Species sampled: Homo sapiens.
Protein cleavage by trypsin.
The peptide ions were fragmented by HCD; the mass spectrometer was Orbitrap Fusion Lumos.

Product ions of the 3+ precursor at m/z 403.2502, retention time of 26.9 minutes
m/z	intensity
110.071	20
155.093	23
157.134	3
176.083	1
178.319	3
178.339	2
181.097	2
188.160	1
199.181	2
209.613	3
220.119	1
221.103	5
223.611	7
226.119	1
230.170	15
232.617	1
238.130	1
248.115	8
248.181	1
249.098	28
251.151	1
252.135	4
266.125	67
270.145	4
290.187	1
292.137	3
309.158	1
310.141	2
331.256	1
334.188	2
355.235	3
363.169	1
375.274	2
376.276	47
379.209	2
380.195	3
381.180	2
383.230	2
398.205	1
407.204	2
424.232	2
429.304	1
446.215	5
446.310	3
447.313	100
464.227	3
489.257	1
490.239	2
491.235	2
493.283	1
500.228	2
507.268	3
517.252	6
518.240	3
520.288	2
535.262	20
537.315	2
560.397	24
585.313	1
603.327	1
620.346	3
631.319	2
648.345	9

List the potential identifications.
HQPTAIIAK[+229.1629]
How sure: 0.99
Not ruled out: none found

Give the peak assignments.
m/z 376.276: y1 +K[+229.1629]
m/z 447.313: y2 +A
m/z 560.397: y3 +I
m/z 266.125: b2 +HQ
m/z 464.227: b4 +PT
m/z 232.617: b4^2+
m/z 535.262: b5 +A
m/z 648.345: b6 +I
m/z 429.304: y2-H2O
m/z 248.115: b2-H2O
m/z 249.098: b2-NH3
m/z 446.215: b4-H2O
m/z 223.611: b4-H2O^2+
m/z 517.252: b5-H2O
m/z 518.240: b5-NH3
m/z 631.319: b6-NH3
m/z 238.130: a2
m/z 507.268: a5
m/z 226.119: int QP
m/z 252.135: int PTA-H2O
m/z 270.145: int PTA
m/z 383.230: int PTAI
m/z 398.205: int QPTA
m/z 110.071: imm H
m/z 230.170: intact tag